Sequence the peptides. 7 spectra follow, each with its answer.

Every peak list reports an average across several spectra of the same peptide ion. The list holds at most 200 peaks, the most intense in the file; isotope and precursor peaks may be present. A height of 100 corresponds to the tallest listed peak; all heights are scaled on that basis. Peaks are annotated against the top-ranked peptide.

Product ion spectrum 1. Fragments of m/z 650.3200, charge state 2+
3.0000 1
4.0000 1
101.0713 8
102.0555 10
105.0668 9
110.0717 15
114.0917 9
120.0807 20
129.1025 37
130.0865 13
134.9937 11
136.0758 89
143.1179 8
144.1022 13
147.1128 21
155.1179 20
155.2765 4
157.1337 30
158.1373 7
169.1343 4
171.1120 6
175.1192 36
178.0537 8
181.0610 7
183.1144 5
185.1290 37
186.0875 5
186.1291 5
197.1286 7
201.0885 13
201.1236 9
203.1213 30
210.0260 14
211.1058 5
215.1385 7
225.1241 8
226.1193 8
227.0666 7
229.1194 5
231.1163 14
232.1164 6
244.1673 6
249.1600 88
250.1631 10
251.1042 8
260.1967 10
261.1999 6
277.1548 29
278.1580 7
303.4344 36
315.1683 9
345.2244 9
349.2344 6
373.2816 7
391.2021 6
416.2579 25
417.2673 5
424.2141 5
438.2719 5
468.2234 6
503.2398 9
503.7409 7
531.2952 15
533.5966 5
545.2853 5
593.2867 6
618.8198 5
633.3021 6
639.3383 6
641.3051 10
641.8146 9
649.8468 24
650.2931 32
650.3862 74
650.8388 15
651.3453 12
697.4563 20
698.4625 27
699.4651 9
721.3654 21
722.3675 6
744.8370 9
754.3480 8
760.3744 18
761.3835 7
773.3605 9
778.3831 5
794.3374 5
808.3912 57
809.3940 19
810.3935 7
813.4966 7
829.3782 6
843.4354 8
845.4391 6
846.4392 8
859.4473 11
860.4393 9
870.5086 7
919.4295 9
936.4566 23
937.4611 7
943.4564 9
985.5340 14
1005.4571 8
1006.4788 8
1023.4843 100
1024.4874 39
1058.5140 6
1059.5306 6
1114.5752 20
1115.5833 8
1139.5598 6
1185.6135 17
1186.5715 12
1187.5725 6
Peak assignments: 175.1192 y1 +R, 345.2244 y3 +GL, 416.2579 y4 +A, 531.2952 y5 +D, 721.3654 y6 +W(+3.99), 808.3912 y7 +S, 936.4566 y8 +Q, 1023.4843 y9 +S, 277.1548 b2 +LY, 919.4295 y8-NH3, 503.2398 y9-H2O 2+, 249.1600 a2, 641.3051 precursor-H2O 2+, 641.8146 precursor-NH3 2+, 143.1179 int GL-CO, 171.1120 int GL, 251.1042 int YS, 101.0713 imm. Q, 136.0758 imm. Y, 250.1631 a2 M+1, 278.1580 b2 M+1, 417.2673 y4 M+1, 503.7409 y9-H2O 2+ M+1, 722.3675 y6 M+1, 809.3940 y7 M+1, 810.3935 y7 M+2, 937.4611 y8 M+1, 1024.4874 y9 M+1
Proposed peptide: LYSQSW(+3.99)DAGLR [99%]
Modifications: oxidation to kynurenine on W6; From protein: Vitamin B12 transporter BtuB (btuB, P06129)

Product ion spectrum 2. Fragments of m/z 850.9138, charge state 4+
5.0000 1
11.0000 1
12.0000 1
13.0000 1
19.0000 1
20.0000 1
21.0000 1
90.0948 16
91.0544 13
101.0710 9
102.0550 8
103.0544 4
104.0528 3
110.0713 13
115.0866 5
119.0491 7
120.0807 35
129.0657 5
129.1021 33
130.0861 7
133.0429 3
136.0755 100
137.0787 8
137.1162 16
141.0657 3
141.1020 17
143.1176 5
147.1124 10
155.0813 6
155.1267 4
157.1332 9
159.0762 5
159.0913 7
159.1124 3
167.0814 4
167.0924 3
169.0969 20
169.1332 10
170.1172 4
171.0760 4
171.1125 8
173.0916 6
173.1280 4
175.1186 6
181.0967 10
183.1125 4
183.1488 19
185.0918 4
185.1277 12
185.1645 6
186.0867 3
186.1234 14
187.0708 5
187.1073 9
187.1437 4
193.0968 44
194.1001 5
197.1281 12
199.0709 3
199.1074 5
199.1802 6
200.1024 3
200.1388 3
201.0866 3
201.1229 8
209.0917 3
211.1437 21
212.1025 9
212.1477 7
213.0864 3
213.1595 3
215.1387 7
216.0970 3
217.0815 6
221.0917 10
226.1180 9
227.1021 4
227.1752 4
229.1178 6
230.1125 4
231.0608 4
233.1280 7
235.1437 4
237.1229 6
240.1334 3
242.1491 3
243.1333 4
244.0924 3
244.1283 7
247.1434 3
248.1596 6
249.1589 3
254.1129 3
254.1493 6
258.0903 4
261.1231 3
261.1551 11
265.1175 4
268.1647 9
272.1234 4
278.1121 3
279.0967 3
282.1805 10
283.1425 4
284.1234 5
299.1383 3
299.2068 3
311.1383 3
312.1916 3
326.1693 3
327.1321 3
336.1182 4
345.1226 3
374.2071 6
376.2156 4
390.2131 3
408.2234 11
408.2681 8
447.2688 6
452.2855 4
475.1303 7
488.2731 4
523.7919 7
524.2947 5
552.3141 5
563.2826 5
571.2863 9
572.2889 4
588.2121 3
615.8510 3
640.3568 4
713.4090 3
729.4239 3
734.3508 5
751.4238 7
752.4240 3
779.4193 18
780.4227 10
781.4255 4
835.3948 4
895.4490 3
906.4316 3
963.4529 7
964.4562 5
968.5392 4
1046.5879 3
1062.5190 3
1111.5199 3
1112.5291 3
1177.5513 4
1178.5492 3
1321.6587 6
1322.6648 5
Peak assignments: 147.1124 y1 +K, 261.1551 y2 +N, 408.2234 y3 +F, 571.2863 y4 +Y, 734.3508 y5 +Y, 835.3948 y6 +T, 906.4316 y7 +A, 963.4529 y8 +G, 1062.5190 y9 +V, 1177.5513 y10 +D, 244.1283 b2 +N(+15.99)L, 129.1021 y1-H2O, 130.0861 y1-NH3, 390.2131 y3-H2O, 226.1180 b2-H2O, 227.1021 b2-NH3, 283.1425 b3-H2O, 284.1234 b3-NH3, 212.1025 int GAT-H2O, 230.1125 int GAT, 272.1234 int DVG, 475.1303 int DDED, 102.0550 imm. E, 120.0807 imm. F, 136.0755 imm. Y, 137.0787 imm. Y M+1, 572.2889 y4 M+1, 964.4562 y8 M+1, 1178.5492 y10 M+1
Proposed peptide: N(+15.99)LGVINGRNYDDEDILK(+15.99)YVDVGATYYFNK [90%]
Modifications: oxidation on N1 and oxidation on K17

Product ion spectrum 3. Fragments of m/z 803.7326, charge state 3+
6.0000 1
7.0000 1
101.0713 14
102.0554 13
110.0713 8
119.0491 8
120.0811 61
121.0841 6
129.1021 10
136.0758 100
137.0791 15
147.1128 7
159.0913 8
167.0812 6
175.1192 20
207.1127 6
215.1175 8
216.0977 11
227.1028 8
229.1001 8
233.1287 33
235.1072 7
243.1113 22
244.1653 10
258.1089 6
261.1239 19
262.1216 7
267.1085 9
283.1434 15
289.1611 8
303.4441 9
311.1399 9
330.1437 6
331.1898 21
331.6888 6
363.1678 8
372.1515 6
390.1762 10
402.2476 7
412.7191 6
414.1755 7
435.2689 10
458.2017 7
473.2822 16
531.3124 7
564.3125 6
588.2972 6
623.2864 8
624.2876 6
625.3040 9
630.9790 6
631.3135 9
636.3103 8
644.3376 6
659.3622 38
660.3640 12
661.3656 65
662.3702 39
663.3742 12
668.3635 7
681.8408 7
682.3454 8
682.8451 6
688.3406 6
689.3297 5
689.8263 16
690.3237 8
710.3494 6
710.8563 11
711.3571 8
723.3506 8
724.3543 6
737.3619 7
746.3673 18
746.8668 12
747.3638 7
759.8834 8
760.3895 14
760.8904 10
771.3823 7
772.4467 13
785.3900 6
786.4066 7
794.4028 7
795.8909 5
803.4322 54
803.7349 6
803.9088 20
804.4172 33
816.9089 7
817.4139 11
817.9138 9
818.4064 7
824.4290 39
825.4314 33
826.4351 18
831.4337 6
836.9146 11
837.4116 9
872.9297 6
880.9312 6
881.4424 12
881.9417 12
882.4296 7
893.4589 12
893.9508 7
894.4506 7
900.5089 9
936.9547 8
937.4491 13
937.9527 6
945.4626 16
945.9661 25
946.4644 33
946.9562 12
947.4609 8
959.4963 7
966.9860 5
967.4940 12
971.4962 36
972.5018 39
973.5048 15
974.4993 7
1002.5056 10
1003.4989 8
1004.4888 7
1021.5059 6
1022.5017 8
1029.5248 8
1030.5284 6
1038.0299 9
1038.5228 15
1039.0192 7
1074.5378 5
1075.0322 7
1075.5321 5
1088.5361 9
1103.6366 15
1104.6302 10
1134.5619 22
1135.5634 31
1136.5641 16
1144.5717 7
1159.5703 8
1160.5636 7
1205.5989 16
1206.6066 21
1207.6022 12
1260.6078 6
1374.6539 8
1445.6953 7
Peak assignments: 147.1128 y1 +K, 244.1653 y2 +P, 531.3124 y5 +SIS, 668.3635 y6 +H, 831.4337 y7 +Y, 959.4963 y8 +Q, 1088.5361 y9 +E, 1159.5703 y10 +A, 1260.6078 y11 +T, 1374.6539 y12 +N, 1445.6953 y13 +A, 723.3506 y13 2+, 836.9146 y15 2+ +NL, 893.4589 y16 2+ +L, 966.9860 y17 2+ +F, 737.3619 b6, 129.1021 y1-H2O, 771.3823 y14-NH3 2+, 1022.5017 y18-NH3 2+, 946.4644 b8-H2O, 803.7349 precursor 3+, 101.0713 imm. Q, 102.0554 imm. E, 110.0713 imm. H, 120.0811 imm. F, 136.0758 imm. Y, 121.0841 imm. F M+1, 137.0791 imm. Y M+1, 837.4116 y15 2+ M+1, 893.9508 y16 2+ M+1, 894.4506 y16 2+ M+2, 947.4609 b8-H2O M+1, 967.4940 y17 2+ M+1, 1160.5636 y10 M+1
Proposed peptide: AFS(+43.01)QFLNLANTAEQYHSISPK [99%]
Modifications: carbamylation on S3; From protein: Phosphoenolpyruvate carboxylase (ppc, P00864)

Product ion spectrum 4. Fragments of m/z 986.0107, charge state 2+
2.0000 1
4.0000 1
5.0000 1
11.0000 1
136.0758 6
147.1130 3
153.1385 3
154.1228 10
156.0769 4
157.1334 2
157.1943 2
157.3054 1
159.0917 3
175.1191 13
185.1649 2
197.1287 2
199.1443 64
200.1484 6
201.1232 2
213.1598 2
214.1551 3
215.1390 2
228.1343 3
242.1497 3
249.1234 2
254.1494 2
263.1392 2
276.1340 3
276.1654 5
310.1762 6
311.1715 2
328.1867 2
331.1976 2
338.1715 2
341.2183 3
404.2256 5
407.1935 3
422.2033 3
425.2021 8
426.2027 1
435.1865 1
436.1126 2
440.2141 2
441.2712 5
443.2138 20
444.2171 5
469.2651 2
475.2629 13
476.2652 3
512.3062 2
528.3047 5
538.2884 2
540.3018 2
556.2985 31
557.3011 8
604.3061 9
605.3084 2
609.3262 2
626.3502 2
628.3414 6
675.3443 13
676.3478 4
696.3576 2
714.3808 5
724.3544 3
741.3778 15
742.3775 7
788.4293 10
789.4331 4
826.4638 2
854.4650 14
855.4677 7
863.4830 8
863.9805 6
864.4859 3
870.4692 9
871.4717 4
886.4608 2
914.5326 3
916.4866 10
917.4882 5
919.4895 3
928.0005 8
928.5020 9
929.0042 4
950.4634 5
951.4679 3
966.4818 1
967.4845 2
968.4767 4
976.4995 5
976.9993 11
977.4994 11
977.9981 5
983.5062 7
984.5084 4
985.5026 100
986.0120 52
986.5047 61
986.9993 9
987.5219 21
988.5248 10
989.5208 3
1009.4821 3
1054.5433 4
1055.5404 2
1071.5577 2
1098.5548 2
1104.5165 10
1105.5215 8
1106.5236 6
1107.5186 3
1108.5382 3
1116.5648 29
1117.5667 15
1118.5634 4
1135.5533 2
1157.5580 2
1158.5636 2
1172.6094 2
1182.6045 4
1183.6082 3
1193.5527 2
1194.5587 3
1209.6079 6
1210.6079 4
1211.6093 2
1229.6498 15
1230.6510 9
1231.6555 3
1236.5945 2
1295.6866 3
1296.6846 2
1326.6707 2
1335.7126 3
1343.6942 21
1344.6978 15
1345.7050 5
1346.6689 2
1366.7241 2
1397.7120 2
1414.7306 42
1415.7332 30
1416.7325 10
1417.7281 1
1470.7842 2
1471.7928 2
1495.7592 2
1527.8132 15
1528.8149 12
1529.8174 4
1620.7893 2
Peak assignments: 175.1191 y1 +R, 276.1654 y2 +T, 404.2256 y3 +Q, 475.2629 y4 +A, 604.3061 y5 +E, 675.3443 y6 +A, 788.4293 y7 +L, 916.4866 y8 +Q, 1116.5648 y10 +EA, 1229.6498 y11 +L, 1343.6942 y12 +N, 1414.7306 y13 +A, 1527.8132 y14 +I, 1098.5548 y10-H2O, 1326.6707 y12-NH3, 1397.7120 y13-NH3, 919.4895 y16-H2O 2+, 966.4818 b8-H2O, 976.9993 precursor-H2O 2+, 986.0120 precursor 2+, 476.2652 y4 M+1, 605.3084 y5 M+1, 676.3478 y6 M+1, 789.4331 y7 M+1, 917.4882 y8 M+1, 977.4994 precursor-H2O 2+ M+1, 977.9981 precursor-H2O 2+ M+2, 986.5047 precursor 2+ M+1, 986.9993 precursor 2+ M+2, 1117.5667 y10 M+1, 1118.5634 y10 M+2, 1230.6510 y11 M+1, 1231.6555 y11 M+2, 1344.6978 y12 M+1, 1345.7050 y12 M+2, 1415.7332 y13 M+1, 1416.7325 y13 M+2, 1417.7281 y13 M+3, 1528.8149 y14 M+1, 1529.8174 y14 M+2
Proposed peptide: DEK(+71.04)IANLEAQLAEAQTR [99%]
Modifications: propionamide on K3

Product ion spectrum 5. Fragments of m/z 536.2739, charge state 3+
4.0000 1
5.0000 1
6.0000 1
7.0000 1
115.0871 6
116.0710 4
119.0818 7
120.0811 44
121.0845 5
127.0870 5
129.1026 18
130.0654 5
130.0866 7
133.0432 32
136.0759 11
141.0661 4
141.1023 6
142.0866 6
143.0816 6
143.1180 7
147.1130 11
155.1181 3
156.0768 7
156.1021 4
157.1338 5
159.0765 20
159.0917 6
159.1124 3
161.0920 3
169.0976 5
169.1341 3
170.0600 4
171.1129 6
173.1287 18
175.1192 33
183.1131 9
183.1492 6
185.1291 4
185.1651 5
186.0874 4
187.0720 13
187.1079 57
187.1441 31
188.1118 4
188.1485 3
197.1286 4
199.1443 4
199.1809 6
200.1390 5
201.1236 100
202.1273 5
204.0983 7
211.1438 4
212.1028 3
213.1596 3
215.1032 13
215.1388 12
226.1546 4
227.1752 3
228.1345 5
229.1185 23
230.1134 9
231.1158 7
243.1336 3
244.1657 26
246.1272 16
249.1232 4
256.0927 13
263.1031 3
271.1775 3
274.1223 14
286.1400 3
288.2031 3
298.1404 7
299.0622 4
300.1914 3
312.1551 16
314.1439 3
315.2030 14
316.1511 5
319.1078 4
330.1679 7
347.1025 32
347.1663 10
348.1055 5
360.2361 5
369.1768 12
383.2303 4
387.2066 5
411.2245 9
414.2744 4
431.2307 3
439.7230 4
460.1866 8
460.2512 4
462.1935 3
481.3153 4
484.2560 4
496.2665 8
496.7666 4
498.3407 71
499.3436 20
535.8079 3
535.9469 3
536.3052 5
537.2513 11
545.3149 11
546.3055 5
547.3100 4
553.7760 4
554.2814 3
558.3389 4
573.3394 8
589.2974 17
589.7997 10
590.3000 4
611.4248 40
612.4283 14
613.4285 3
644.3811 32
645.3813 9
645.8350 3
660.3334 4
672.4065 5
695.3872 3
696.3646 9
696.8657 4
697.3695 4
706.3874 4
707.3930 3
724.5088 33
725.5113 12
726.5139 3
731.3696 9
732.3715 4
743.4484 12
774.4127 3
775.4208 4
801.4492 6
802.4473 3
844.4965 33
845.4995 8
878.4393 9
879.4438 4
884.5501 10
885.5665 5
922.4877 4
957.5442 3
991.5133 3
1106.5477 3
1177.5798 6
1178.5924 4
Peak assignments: 175.1192 y1 +R, 347.1663 y3 +GD, 462.1935 y4 +D, 431.2307 y11 3+, 215.1032 b2 +DV, 316.1511 b3 +T, 298.1404 b3-H2O, 411.2245 b4-H2O, 187.1079 a2, 120.0811 imm. F, 121.0845 imm. F M+1, 188.1118 a2 M+1
Proposed peptide: DVTIADLFAK(+71.04)DGDR [90%]
Modifications: propionamide on K10; From protein: Glucose-6-phosphate isomerase (pgi, P0A6T1)

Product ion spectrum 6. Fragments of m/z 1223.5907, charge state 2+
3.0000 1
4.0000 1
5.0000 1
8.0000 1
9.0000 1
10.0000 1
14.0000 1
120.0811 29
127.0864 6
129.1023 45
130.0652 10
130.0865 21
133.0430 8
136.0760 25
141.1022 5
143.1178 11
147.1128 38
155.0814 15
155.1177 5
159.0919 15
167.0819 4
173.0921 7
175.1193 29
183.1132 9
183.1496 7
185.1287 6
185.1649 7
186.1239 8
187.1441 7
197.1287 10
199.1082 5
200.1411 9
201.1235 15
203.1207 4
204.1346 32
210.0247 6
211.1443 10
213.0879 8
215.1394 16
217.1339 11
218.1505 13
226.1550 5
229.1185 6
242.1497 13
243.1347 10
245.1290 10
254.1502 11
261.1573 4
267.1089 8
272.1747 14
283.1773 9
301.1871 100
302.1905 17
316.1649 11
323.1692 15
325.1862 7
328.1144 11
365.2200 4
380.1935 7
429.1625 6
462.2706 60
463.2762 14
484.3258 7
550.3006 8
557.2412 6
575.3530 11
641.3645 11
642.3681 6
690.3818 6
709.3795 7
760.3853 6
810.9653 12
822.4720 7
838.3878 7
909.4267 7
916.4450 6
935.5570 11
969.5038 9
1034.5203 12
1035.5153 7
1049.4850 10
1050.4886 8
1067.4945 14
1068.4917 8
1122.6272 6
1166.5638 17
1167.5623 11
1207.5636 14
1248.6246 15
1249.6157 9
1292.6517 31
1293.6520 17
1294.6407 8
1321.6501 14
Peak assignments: 147.1128 y1 +K, 218.1505 y2 +A, 365.2200 y3 +F, 462.2706 y4 +P, 575.3530 y5 +L, 690.3818 y6 +D, 1034.5203 y9 +TQD, 267.1089 b2 +EH, 380.1935 b3 +L, 550.3006 b5 +GL, 838.3878 b7 +C(+57.02)Q, 909.4267 b8 +A, 1067.4945 b10 +SA, 1166.5638 b11 +V, 129.1023 y1-H2O, 130.0865 y1-NH3, 200.1411 y2-H2O, 201.1235 y2-NH3, 916.4450 y8-NH3, 1049.4850 b10-H2O, 316.1649 int PFA, 120.0811 imm. F, 133.0430 imm. C(cam), 463.2762 y4 M+1, 1035.5153 y9 M+1, 1050.4886 b10-H2O M+1, 1068.4917 b10 M+1, 1167.5623 b11 M+1
Proposed peptide: EHLGLC(+57.02)QASAVVM(+15.99)TQDDLPFAK [98%]
Modifications: carbamidomethylation on C6 and oxidation on M13; From protein: UDP-3-O-(3-hydroxymyristoyl)glucosamine N-acyltransferase (lpxD, P21645)

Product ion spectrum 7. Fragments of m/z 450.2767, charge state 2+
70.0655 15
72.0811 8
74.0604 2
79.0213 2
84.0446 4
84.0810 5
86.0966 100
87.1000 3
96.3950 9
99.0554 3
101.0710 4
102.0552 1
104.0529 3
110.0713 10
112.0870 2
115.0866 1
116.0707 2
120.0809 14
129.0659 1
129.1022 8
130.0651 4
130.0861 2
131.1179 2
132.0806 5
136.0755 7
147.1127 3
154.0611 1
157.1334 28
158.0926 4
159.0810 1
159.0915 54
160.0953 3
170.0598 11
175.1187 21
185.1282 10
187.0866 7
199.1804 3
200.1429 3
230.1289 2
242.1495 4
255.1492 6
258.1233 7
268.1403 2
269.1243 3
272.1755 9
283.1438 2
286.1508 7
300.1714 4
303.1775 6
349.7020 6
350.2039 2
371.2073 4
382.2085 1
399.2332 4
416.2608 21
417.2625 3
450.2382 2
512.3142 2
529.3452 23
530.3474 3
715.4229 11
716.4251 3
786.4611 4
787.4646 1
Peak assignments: 175.1187 y1 +R, 303.1775 y2 +Q, 416.2608 y3 +L, 529.3452 y4 +L, 715.4229 y5 +W, 786.4611 y6 +A, 185.1282 b2 +LA, 371.2073 b3 +W, 158.0926 y1-NH3, 286.1508 y2-NH3, 399.2332 y3-NH3, 512.3142 y4-NH3, 349.7020 y5-NH3 2+, 157.1334 a2, 230.1289 int AW-CO, 242.1495 int LQ, 258.1233 int AW, 272.1755 int WL-CO, 300.1714 int WL, 84.0446 imm. Q-NH3, 86.0966 imm. L/I, 101.0710 imm. Q, 112.0870 imm. R-NH3, 159.0915 imm. W, 87.1000 imm. L/I M+1, 160.0953 imm. W M+1, 350.2039 y5-NH3 2+ M+1, 417.2625 y3 M+1, 530.3474 y4 M+1, 716.4251 y5 M+1, 787.4646 y6 M+1
Proposed peptide: LAWLLQR [99%]
Modifications: none; From protein: Pyridoxine 4-dehydrogenase (pdxI, P25906)

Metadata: Organism: Escherichia coli. MS2 fragmentation method: HCD.